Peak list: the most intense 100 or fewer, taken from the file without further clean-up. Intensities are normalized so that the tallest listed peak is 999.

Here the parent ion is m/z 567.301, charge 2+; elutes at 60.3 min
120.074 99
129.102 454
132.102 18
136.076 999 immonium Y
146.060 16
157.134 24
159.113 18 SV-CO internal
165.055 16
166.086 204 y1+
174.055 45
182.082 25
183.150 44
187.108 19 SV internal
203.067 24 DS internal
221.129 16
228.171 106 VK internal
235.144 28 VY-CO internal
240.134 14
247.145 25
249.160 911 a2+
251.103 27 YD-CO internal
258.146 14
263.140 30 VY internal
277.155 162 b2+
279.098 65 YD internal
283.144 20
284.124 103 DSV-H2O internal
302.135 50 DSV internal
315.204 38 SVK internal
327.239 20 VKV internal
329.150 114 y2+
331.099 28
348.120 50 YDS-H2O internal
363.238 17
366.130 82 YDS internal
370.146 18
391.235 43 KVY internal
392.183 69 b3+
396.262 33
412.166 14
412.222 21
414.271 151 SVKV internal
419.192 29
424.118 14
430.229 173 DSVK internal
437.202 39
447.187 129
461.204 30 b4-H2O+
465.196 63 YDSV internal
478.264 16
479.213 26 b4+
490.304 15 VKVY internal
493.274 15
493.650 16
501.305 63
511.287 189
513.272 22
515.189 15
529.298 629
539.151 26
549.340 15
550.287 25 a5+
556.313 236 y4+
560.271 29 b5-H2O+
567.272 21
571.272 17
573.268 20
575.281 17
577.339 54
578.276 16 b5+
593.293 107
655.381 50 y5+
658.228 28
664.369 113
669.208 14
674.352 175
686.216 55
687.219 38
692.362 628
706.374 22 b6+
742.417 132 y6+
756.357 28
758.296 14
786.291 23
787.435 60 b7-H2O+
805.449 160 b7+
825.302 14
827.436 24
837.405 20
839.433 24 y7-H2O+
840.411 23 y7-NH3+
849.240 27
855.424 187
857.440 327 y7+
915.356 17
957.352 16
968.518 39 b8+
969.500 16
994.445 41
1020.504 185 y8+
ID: IYDSVKVYF 99%
Mods: none; Chemical formula: C56H80N10O15; Theoretical neutral mass: 1132.5805 Da; Explained intensity: 56%; Bonds covered: 8 of 8; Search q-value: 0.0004; Source protein: Solute carrier family 25 member 3 (SLC25A3, Q00325); Protein positions: 332-340; Organism: Homo sapiens; Neutral mass: 1132.587 Da

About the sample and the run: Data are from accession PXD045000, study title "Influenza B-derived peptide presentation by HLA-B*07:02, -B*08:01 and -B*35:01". The specimen is from Homo sapiens. Sample details: strain: C1R.B*35:01; material: B-lymphoblastoid cells; genotype: transfected with HLA-B*35:01; treatment: uninfected; extract: HLA class I peptides immunopurified with W6/32 antibody; fraction: pool 6. The peptides under study were measured in the absence of a protease digestion step. Spectra were acquired on Q Exactive.